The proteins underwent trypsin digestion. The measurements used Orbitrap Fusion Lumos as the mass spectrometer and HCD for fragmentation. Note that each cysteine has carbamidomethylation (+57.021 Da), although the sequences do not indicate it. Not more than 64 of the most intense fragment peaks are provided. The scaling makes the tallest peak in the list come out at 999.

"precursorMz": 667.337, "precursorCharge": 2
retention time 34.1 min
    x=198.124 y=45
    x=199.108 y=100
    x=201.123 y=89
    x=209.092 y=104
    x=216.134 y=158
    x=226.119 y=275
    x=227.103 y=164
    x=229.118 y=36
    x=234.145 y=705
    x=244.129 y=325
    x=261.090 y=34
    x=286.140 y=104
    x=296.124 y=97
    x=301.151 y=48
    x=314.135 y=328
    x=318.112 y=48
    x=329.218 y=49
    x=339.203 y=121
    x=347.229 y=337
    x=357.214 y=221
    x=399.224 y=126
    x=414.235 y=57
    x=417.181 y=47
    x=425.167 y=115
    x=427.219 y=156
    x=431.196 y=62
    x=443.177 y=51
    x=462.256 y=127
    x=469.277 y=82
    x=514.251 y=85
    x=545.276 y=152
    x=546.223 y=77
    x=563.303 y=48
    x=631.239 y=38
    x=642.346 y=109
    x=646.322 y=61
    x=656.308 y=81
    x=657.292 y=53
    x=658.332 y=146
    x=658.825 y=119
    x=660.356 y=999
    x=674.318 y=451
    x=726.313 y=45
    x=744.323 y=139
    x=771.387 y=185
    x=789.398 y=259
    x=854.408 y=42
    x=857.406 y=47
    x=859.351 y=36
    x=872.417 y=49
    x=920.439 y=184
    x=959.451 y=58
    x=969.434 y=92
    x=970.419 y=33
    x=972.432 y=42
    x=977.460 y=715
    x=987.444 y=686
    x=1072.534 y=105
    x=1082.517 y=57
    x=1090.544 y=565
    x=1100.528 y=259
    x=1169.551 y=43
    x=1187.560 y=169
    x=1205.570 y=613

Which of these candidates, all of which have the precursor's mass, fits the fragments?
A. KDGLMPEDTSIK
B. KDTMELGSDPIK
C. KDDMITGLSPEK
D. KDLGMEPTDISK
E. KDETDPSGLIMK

Candidate D: KDLGMEPTDISK.

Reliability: 0.99
Identified fragments: y2 234.145, y3 347.229, y4 462.256, y5 563.303, y6 660.356, y7 789.398, y8 920.439, y9 977.460, y10 1090.544, y11 1205.570, b2 244.129, b3 357.214, b4 414.235, b5 545.276, b6 674.318, b8 872.417, b9 987.444, b10 1100.528, b11 1187.560, y6-H2O 642.346, y7-H2O 771.387, y9-H2O 959.451, y10-H2O 1072.534, b2-H2O 226.119, b2-NH3 227.103, b3-H2O 339.203, b6-H2O 656.308, b6-NH3 657.292, b8-H2O 854.408, b9-H2O 969.434, b9-NH3 970.419, b10-H2O 1082.517, b11-H2O 1169.551, a2 216.134, a3 329.218, a6 646.322, prec-H2O++ 658.332, prec-NH3++ 658.825, internal-PT 199.108, internal-IS 201.123, internal-DL 229.118, internal-ME 261.090, internal-DLG 286.140, internal-PTD-H2O 296.124, internal-PTD 314.135, internal-GME 318.112, internal-DLGM 417.181, internal-PTDI 427.219, internal-LGME 431.196, internal-EPTD 443.177, internal-PTDIS 514.251